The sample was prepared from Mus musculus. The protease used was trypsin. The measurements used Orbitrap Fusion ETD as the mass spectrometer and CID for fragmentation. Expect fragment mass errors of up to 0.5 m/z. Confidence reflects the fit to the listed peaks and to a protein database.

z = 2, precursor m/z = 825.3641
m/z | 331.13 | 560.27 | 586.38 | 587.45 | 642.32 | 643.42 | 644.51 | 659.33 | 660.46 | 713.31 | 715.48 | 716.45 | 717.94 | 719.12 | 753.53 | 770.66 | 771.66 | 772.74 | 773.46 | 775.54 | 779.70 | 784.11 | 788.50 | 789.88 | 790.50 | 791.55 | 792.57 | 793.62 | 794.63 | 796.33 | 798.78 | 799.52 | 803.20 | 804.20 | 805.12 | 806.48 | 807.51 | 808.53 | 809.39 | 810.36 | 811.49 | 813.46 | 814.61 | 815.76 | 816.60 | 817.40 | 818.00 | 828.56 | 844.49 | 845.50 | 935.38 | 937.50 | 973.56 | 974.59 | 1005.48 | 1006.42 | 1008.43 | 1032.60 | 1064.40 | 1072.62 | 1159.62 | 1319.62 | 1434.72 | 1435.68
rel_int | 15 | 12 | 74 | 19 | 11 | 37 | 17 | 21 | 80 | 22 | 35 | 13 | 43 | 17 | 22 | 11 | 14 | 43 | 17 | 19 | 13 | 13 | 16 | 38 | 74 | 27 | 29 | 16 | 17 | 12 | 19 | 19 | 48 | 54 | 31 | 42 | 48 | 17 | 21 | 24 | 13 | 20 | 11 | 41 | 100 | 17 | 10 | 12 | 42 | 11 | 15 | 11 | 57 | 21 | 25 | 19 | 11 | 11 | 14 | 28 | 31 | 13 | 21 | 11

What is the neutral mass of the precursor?
1648.714 Da. Working: subtract the proton mass 1.00728 from the m/z, then multiply by 2.

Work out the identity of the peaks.
m/z 586.38: y4
m/z 715.48: y5 +E
m/z 844.49: y6 +E
m/z 973.56: y7 +E
m/z 1072.62: y8 +V
m/z 1159.62: y9 +S
m/z 1319.62: y10 +C(+57.02)
m/z 660.46: y10++
m/z 1434.72: y11 +D
m/z 717.94: y11++
m/z 753.53: y12++ +A
m/z 331.13: b3 +(+57.02)-SAD
m/z 806.48: b7
m/z 935.38: b8 +E
m/z 1064.40: b9 +E
m/z 560.27: b5-H2O
m/z 659.33: b6-H2O
m/z 816.60: p-H2O++
m/z 587.45: y4 iso1
m/z 716.45: y5 iso1
m/z 845.50: y6 iso1
m/z 974.59: y7 iso1
m/z 1435.68: y11 iso1

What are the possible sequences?
(+57.02)-SADC(+57.02)SVEEEPWKR
Confidence in the match: 85%
Other possibilities: none close

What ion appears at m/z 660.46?
At m/z 660.46: y10++, corresponding to the last 10 residues (CSVEEEPWKR), charge 2+.

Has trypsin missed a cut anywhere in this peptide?
Number missed: 1, directly after K12.